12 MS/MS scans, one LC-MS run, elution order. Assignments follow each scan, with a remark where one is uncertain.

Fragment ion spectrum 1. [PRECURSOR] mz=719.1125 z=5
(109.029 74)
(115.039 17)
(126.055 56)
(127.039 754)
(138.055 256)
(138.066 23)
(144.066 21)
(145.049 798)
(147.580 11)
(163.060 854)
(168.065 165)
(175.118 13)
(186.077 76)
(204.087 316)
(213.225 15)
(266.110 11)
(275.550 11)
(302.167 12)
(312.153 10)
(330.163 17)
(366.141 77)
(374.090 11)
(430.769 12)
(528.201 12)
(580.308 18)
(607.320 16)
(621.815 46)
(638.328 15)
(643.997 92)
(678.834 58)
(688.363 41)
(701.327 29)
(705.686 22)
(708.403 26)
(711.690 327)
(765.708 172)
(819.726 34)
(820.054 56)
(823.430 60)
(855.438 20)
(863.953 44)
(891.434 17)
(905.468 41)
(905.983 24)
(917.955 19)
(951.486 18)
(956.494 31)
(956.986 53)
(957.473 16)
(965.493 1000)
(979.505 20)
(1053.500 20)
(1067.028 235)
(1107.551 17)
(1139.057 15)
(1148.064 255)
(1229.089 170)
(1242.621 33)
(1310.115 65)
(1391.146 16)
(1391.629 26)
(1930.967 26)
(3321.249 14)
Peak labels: 175.118 = y1, 302.167 = y8 3+, 330.163 = b3, 580.308 = b5, 708.403 = b6, 823.430 = b7, 951.486 = b8, 1242.621 = b11, 621.815 = b11 2+, 312.153 = b3-H2O, 138.055 = HexNAc fragment, 144.066 = HexNAc fragment, 168.065 = HexNAc-2H2O, 186.077 = HexNAc-H2O, 204.087 = HexNAc, 366.141 = HexHexNAc, 643.997 = Y1 3+, 711.690 = Y2 3+, 765.708 = Y3 3+, 819.726 = Y4 3+, 863.953 = Y0 2+, 965.493 = Y1 2+, 1067.028 = Y2 2+, 1148.064 = Y3 2+, 1229.089 = Y4 2+, 1310.115 = Y5 2+, 820.054 = Y4 3+ isotope
Candidates, best first:
  LSEIHKDQPGHPVN[Glycan:HexNAc2Hex9]R (confidence 0.90)

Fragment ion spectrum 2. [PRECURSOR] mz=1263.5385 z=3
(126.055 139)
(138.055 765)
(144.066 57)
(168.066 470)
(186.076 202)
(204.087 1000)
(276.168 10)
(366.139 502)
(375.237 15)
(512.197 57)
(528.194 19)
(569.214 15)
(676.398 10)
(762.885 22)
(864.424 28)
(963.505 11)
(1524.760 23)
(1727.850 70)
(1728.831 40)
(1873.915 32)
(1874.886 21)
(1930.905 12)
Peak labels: 276.168 = y2, 375.237 = y3, 676.398 = y6, 963.505 = y9, 138.055 = HexNAc fragment, 144.066 = HexNAc fragment, 168.066 = HexNAc-2H2O, 186.076 = HexNAc-H2O, 204.087 = HexNAc, 366.139 = HexHexNAc, 512.197 = HexHexNAcFuc, 528.194 = Hex2HexNAc, 762.885 = Y0 2+, 864.424 = Y1 2+, 1524.760 = Y0, 1727.850 = Y1, 1873.915 = Y1+Fuc, 1930.905 = Y2
Candidates, best first:
  TAFQNGTESTIVTR carrying about 2264 Da of N-glycan of unsettled composition (confidence 0.90)

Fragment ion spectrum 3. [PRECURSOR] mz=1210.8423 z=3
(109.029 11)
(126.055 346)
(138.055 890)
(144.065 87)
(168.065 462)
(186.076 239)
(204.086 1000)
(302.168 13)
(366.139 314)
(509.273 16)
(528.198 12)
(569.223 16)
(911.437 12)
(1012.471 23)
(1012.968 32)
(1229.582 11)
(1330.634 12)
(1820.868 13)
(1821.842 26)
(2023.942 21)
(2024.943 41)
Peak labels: no assignments
Candidates, best first: no confident match

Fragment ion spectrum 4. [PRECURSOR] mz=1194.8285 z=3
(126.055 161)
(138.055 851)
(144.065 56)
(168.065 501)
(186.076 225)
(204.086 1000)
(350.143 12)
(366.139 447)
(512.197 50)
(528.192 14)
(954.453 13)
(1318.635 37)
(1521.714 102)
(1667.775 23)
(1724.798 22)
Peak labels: no assignments
Candidates, best first: no reliable match

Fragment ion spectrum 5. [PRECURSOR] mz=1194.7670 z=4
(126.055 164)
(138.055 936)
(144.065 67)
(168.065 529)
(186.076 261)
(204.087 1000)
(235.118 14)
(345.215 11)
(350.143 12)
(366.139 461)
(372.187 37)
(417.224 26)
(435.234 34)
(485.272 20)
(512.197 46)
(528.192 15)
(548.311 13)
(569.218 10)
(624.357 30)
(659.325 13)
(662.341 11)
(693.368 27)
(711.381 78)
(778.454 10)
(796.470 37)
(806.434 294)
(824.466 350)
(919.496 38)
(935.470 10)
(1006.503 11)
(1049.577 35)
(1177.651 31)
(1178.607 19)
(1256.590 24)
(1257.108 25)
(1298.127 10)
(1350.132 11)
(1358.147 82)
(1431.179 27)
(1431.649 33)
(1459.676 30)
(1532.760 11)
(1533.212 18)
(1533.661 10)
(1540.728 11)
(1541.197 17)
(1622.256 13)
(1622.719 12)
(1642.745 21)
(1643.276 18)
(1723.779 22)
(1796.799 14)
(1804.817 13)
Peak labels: 345.215 = y3, 662.341 = y6, 935.470 = y9, 1006.503 = y10, 1256.590 = y12, 435.234 = b4, 659.325 = b6, 417.224 = b4-H2O, 138.055 = HexNAc fragment, 144.065 = HexNAc fragment, 168.065 = HexNAc-2H2O, 186.076 = HexNAc-H2O, 204.087 = HexNAc, 366.139 = HexHexNAc, 512.197 = HexHexNAcFuc, 528.192 = Hex2HexNAc, 1358.147 = Y1 2+, 1431.179 = Y1+Fuc 2+, 1459.676 = Y2 2+, 1540.728 = Y3 2+, 235.118 = int HP
Candidates, best first:
  SHPIHSPVNWTSYASSVESTPTK, glycosylated (about 2264 Da of glycan, composition uncertain) (confidence 0.90)

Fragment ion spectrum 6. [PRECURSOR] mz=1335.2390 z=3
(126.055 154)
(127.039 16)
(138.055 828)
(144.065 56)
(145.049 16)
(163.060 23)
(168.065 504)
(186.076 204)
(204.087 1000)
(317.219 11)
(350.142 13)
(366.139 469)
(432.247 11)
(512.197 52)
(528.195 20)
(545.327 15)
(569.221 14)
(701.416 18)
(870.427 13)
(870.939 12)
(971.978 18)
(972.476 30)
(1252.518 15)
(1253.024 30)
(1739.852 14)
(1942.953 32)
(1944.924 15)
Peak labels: 317.219 = y3, 432.247 = y4, 545.327 = y5, 701.416 = y7, 138.055 = HexNAc fragment, 144.065 = HexNAc fragment, 168.065 = HexNAc-2H2O, 186.076 = HexNAc-H2O, 204.087 = HexNAc, 366.139 = HexHexNAc, 512.197 = HexHexNAcFuc, 528.195 = Hex2HexNAc, 870.427 = Y0 2+, 971.978 = Y1 2+, 1739.852 = Y0, 1942.953 = Y1, 972.476 = Y1 2+ isotope
Candidates, best first:
  VISNNC[Carbamidomethyl]TSYGVLDIGK carrying about 2264 Da of N-glycan of unsettled composition (confidence 0.90)

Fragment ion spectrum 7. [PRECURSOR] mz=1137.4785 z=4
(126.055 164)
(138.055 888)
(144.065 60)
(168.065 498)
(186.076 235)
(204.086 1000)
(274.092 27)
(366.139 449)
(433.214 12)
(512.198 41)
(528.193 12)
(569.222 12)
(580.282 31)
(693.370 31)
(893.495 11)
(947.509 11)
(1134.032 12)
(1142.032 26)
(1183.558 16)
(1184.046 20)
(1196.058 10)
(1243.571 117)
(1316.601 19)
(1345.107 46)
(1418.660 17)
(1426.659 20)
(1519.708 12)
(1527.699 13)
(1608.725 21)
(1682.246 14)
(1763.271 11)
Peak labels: 433.214 = y4, 580.282 = y5, 693.370 = y6, 893.495 = y8, 947.509 = y9-NH3, 138.055 = HexNAc fragment, 144.065 = HexNAc fragment, 168.065 = HexNAc-2H2O, 186.076 = HexNAc-H2O, 204.086 = HexNAc, 366.139 = HexHexNAc, 512.198 = HexHexNAcFuc, 528.193 = Hex2HexNAc, 1142.032 = Y0 2+, 1243.571 = Y1 2+, 1316.601 = Y1+Fuc 2+, 1345.107 = Y2 2+
Candidates, best first:
  GQHC[Carbamidomethyl]KSNDSFSAASIIFSNGR plus an N-glycan near 2264 Da; its composition is open (confidence 0.90)

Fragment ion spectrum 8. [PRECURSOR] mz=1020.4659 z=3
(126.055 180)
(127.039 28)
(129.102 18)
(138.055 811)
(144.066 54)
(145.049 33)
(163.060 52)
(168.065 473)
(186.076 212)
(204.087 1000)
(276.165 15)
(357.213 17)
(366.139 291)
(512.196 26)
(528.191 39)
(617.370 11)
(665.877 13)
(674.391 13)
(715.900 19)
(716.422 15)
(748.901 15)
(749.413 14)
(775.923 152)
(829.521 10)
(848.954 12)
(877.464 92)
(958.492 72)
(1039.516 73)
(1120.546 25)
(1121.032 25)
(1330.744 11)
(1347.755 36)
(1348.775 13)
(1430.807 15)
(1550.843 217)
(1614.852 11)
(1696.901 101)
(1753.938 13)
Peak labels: 276.165 = y2, 357.213 = b3, 617.370 = b5, 716.422 = b6, 829.521 = b7, 138.055 = HexNAc fragment, 144.066 = HexNAc fragment, 168.065 = HexNAc-2H2O, 186.076 = HexNAc-H2O, 204.087 = HexNAc, 366.139 = HexHexNAc, 512.196 = HexHexNAcFuc, 528.191 = Hex2HexNAc, 674.391 = Y0 2+, 775.923 = Y1 2+, 848.954 = Y1+Fuc 2+, 877.464 = Y2 2+, 958.492 = Y3 2+, 1039.516 = Y4 2+, 1120.546 = Y5 2+, 1347.755 = Y0, 1550.843 = Y1, 1696.901 = Y1+Fuc, 1753.938 = Y2
Candidates, best first:
  KLDFIVLNETR carrying about 1712 Da of N-glycan of unsettled composition (confidence 0.90)

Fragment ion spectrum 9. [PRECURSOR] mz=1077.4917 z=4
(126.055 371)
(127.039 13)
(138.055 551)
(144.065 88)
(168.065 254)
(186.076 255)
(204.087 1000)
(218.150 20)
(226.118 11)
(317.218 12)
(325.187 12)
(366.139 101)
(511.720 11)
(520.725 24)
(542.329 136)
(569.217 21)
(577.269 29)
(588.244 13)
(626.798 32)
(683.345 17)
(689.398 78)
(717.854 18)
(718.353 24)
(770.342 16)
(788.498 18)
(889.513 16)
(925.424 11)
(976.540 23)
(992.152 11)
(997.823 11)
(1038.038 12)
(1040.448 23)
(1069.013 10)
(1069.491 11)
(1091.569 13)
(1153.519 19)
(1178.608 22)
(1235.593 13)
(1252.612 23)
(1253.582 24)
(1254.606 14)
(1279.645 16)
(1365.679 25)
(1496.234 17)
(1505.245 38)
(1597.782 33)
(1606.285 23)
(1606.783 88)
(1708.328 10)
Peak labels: no assignments
Candidates, best first: unidentified

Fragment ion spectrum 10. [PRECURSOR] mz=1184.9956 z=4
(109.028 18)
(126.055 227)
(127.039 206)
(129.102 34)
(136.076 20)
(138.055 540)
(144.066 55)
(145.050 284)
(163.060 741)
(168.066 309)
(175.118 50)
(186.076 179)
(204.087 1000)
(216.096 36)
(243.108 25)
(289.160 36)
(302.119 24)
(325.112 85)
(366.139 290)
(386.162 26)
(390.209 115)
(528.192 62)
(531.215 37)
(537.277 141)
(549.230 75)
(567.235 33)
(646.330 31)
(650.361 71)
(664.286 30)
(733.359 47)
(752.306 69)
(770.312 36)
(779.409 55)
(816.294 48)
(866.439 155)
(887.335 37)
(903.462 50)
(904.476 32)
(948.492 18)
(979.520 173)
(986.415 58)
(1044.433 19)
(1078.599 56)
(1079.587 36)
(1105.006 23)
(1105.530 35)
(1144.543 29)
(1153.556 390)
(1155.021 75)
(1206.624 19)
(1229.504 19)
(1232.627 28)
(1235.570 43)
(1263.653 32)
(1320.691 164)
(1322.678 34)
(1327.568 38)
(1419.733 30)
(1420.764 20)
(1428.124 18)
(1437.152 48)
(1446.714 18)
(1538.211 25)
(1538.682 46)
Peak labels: no assignments
Candidates, best first: unknown

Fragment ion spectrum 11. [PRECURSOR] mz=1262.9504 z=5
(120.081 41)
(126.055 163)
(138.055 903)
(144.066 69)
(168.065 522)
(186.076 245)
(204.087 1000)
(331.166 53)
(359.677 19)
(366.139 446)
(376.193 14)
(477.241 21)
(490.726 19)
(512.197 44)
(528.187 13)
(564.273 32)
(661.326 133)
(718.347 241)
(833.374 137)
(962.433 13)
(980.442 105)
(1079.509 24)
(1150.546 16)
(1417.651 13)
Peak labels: no assignments
Candidates, best first: unknown

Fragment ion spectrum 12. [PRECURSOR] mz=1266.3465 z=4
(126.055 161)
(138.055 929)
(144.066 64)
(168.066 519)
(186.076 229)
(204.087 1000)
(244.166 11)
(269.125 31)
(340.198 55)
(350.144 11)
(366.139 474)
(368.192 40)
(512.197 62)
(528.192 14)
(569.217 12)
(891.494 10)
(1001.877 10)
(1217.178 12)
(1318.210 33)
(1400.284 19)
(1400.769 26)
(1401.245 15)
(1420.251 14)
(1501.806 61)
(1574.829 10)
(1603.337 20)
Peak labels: no assignments
Candidates, best first: no confident match

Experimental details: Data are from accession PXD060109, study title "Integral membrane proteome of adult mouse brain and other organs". Sample origin: Mus musculus. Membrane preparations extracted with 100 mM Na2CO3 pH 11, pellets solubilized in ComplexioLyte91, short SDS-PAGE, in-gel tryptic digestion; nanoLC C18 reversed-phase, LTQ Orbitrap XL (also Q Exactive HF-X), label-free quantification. Recorded for this sample: genotype: wild type; material: kidney; extract: integral membrane fraction (carbonate-extracted); time: adult. Proteins were subjected to digestion with trypsin.